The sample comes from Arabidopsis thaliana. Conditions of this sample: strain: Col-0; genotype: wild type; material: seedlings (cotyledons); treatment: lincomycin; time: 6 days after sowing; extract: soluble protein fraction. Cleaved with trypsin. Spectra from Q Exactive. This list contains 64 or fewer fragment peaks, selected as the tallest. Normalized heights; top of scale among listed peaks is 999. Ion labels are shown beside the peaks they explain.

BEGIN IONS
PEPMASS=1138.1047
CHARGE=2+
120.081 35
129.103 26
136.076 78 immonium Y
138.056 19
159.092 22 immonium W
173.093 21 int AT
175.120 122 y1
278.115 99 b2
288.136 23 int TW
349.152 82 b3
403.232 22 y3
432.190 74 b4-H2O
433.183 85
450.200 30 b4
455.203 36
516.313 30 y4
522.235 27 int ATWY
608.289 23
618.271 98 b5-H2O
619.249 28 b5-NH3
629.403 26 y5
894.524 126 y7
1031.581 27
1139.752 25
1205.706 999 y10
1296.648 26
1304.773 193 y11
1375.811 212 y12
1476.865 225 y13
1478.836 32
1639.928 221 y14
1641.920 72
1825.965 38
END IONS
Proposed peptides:
1) YNATWYTAVPTIHQIILDR - confident
Formula: C106H159N27O29
Mass error: +6.7 ppm
Explained intensity: 86%
Cleavages seen: 13 of 18
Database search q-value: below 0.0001
Observed mass: 2274.195 Da